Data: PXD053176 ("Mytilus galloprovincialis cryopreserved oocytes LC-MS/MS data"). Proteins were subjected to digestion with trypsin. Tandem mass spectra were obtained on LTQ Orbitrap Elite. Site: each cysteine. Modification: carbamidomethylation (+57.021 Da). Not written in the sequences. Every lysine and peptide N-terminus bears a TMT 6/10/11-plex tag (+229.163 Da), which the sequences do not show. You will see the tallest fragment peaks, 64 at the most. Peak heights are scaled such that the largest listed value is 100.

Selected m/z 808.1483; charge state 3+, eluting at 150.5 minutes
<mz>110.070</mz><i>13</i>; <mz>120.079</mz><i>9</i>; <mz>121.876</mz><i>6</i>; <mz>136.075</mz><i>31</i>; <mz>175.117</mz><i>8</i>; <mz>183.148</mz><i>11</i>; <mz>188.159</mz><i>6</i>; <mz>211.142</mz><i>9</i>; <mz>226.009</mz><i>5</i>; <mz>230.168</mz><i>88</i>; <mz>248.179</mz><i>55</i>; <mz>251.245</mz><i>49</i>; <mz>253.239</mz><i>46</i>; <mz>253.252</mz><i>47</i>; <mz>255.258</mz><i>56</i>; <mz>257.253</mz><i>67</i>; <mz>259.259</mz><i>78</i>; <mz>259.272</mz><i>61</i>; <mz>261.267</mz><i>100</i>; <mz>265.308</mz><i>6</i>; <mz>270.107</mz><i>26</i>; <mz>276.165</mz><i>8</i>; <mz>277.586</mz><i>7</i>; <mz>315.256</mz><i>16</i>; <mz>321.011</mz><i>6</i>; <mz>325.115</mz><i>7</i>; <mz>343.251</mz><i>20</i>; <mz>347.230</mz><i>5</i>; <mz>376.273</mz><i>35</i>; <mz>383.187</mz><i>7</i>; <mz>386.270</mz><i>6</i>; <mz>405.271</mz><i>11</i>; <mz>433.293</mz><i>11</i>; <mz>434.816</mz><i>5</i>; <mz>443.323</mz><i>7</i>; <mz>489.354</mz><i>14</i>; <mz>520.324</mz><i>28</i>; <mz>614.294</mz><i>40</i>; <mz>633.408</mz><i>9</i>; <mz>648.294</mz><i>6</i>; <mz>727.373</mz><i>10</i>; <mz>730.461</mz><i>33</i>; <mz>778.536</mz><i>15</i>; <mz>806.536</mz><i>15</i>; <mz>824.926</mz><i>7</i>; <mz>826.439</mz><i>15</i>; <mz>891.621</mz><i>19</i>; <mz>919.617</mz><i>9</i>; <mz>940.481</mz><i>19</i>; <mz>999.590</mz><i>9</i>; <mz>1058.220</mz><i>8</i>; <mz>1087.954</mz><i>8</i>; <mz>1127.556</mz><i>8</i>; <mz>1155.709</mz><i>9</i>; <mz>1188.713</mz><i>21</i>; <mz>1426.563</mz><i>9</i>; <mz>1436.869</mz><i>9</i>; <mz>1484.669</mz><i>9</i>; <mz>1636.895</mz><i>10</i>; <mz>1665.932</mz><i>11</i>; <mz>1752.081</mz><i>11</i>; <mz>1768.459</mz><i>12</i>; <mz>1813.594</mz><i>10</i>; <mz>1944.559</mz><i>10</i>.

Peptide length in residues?
18 residues in total.

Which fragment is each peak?
mz,ion
376.273,y1 +K
433.293,y2 +G
520.324,y3 +S
633.408,y4 +L
730.461,y5 +P
386.270,b1 +R
347.230,b4^2 +PIP
806.536,b5 +I
919.617,b6 +I
1188.713,b9 +PGD
891.621,a6
136.075,Imm-Y
230.168,tag ion

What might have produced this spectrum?
RPIPIIPGDLYVEPLSGK, 99%

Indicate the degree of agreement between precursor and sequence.
The m/z should be 808.1540 in theory, so the error is -7.0 ppm.

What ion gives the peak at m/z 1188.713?
m/z 1188.713 = b9; the first 9 residues (RPIPIIPGD), charge 1+.